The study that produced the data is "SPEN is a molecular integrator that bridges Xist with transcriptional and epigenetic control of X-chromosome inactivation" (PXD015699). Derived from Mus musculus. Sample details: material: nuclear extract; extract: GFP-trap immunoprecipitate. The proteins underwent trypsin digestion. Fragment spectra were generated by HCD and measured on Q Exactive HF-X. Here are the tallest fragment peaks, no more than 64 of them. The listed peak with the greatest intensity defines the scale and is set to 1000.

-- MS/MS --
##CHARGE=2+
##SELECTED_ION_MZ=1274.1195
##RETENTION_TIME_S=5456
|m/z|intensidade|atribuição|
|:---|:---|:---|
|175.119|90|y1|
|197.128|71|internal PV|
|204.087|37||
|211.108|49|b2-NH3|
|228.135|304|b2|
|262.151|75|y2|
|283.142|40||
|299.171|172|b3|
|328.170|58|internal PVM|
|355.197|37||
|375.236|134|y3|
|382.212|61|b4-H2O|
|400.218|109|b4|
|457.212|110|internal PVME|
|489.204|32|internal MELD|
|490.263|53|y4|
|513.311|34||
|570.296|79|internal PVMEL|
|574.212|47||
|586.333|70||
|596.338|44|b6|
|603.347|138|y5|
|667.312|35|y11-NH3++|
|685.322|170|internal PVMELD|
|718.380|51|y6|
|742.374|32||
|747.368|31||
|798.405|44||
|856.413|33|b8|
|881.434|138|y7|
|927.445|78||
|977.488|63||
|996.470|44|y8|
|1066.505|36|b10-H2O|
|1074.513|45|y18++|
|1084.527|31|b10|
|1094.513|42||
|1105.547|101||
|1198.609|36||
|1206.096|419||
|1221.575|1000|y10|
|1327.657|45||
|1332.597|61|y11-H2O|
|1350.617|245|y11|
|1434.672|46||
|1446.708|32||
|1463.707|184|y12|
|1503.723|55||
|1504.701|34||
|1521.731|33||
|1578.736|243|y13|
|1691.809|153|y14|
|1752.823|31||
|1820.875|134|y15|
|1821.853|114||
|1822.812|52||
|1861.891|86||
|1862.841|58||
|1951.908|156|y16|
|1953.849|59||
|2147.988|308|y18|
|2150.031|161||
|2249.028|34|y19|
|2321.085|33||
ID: VQATPVMELDLEPQDYDLDISR, 0.99
Modifications: none | Precursor error: +1.3 ppm | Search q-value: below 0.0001 | Order taken from the database: V1-Q2, P5-V6, P13-Q14